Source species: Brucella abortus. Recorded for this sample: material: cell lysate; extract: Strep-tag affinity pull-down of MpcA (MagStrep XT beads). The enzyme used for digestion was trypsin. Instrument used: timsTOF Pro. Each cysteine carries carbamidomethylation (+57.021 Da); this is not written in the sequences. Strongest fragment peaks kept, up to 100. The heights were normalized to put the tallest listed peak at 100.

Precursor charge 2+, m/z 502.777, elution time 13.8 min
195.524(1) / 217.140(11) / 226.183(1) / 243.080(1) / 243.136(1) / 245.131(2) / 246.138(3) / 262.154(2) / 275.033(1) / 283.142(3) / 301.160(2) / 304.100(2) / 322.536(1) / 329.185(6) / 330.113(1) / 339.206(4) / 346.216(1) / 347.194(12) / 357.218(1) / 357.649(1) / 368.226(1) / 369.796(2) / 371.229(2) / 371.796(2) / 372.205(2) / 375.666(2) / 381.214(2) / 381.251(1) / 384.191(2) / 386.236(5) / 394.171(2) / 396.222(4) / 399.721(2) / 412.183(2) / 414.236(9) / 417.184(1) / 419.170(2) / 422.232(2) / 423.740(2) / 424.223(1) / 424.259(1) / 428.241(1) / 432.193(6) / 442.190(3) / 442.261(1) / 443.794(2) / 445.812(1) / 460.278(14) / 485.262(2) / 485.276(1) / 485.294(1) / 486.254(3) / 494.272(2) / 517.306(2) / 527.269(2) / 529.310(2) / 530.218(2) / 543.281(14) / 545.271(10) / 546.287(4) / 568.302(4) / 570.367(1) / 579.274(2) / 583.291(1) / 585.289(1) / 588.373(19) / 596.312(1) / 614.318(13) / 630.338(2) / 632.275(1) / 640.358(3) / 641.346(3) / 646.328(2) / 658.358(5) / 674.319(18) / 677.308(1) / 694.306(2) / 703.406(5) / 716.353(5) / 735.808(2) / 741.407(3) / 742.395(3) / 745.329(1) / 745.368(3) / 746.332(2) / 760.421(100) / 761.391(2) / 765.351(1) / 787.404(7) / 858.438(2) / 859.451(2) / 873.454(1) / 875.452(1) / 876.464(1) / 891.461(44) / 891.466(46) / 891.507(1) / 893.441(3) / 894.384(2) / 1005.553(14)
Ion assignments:
ion	m/z
y3 +EAK	347.194
y4 +I	460.278
y5 +K	588.373
y6 +D	703.406
y7 +G	760.421
y8 +M	891.461
b2 +IM	245.131
b4 +GD	417.184
b5 +K	545.271
b6 +I	658.358
b7 +E	787.404
b8 +A	858.438
y3-H2O	329.185
y4-H2O	442.261
y5-H2O	570.367
y7-NH3^2+	372.205
y8-H2O	873.454
b5-H2O	527.269
b6-H2O	640.358
a2	217.140
IE internal	243.136
KIE internal	371.229
GDKI internal	414.236
MGDK internal	432.193
DKIE internal	486.254
Top hit: IMGDKIEAK
Assignment confidence: 0.99
PTMs: none; Molecular formula: C43H77N11O14S; Calculated monoisotopic mass: 1003.5372 Da; Backbone bonds with an ion: 8 of 8; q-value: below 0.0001; Organism: Brucella abortus